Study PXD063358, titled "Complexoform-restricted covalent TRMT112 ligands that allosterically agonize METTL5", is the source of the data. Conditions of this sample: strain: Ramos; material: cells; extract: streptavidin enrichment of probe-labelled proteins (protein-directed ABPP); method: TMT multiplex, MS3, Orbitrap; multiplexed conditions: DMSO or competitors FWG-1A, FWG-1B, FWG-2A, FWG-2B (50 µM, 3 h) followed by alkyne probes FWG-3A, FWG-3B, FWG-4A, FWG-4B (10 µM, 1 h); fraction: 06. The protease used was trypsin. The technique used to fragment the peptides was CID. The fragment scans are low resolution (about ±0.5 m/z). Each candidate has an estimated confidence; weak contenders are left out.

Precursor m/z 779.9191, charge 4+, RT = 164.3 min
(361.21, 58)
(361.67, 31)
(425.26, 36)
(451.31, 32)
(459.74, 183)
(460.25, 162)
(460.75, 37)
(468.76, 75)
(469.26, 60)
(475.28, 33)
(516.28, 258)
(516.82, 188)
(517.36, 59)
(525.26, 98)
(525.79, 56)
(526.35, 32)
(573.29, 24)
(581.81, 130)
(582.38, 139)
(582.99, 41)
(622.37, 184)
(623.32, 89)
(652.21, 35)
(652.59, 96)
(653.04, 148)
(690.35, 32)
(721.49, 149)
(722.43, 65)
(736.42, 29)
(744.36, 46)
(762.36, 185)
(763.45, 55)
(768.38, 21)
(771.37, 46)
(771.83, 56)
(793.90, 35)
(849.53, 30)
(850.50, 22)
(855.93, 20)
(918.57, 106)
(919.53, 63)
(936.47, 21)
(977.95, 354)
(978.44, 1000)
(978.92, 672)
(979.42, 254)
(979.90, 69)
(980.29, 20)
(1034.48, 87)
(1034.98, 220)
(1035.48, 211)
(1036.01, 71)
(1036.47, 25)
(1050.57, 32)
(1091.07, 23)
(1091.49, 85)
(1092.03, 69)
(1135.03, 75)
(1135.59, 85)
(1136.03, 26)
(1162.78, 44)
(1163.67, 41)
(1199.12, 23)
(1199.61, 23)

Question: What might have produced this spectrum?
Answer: (tmtpro)-GIFVQSLIPFYVATSM(ox)TAPSNFLHR (0.99)

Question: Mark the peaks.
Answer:
m/z 425.26: y3
m/z 460.25: y12 3+
m/z 516.82: y14 3+
m/z 978.44: y17 2+
m/z 652.59: y17 3+
m/z 1034.98: y18 2+
m/z 1091.49: y19 2+
m/z 475.28: b2
m/z 622.37: b3
m/z 721.49: b4
m/z 849.53: b5
m/z 936.47: b6
m/z 1162.78: b8
m/z 918.57: b6-H2O
m/z 623.32: b3 isotope
m/z 722.43: b4 isotope

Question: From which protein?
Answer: Inactive hydroxysteroid dehydrogenase-like protein 1 (HSDL1, Q3SXM5), residues 240 to 264.